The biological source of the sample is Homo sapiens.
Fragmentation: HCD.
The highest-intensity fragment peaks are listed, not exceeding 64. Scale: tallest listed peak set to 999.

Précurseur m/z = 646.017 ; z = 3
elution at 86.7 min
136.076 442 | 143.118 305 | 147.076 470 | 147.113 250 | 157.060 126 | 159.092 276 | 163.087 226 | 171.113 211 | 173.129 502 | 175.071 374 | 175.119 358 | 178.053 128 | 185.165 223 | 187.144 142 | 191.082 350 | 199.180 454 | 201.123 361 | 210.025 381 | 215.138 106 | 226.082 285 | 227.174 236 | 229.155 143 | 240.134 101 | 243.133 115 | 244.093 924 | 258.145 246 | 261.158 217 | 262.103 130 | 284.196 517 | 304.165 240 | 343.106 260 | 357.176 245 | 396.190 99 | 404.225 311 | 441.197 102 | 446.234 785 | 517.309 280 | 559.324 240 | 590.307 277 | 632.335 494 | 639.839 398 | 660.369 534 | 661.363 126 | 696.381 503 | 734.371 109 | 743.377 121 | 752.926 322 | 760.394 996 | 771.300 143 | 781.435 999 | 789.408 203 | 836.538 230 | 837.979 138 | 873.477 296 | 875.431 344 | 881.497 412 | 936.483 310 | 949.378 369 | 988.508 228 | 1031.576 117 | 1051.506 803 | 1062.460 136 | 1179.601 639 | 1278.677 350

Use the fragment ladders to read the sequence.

The precursor sits at m/z 646.017 with charge 3+, so the neutral mass is 1935.029 Da.

y series read C-terminus first; origin at water plus a proton (19.018):
y1 147.113: +128.095 = K
y2 261.158: +114.045 = N
y4 446.234: +185.076 = a gap that could be A + N, or G + Q
y5 559.324: +113.090 = L/I
y6 660.369: +101.045 = T
y7 789.408: +129.039 = E
y8 936.483: +147.075 = F
y9 1051.506: +115.023 = D
y10 1179.601: +128.095 = K
y11 1278.677: +99.076 = V
Subtracting the last y ion from MH+: 657.36 = a gap, left open

Stepping through the b ions from the N-terminus, beginning from a proton (1.007):
b2 175.071: +174.064 = a gap consistent with S + S
b3 262.103: +87.032 = S

Joining the ladders at b 262.103 and y 1278.677: 396.26 = a gap, left open

That gives (174.064 Da)S(396.26 Da)VKDFETL(185.076 Da)NK; these steps do not settle the rest. Each L may be isoleucine.

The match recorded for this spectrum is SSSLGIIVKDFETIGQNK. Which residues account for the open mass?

174.064 = SS (calculated 174.064)
396.26 = LGII (calculated 396.274)
185.076 = GQ (calculated 185.080)
Its calculated mass is 1935.031 Da, and the precursor gives 1935.029.

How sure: high, 99%
Labelled peaks: y1 (147.113), y2 (261.158), y4 (446.234), y5 (559.324), y6 (660.369), y7 (789.408), y8 (936.483), y9 (1051.506), y10 (1179.601), y10 2+ (590.307), y11 (1278.677), y11 2+ (639.839), y12 2+ (696.381), y13 2+ (752.926), y14 2+ (781.435), y15 2+ (837.979), y16 2+ (881.497), b2 (175.071), b3 (262.103), b2-H2O (157.060), b3-H2O (244.093), b4-H2O (357.176), a2 (147.076), internal-LG-CO (143.118), internal-LG (171.113), internal-SL-CO (173.129), internal-TI-CO (187.144), internal-II-CO (199.180), internal-SL (201.123), internal-TI (215.138), internal-II (227.174), internal-SLG-H2O (240.134), internal-SLG (258.145), internal-LGI (284.196)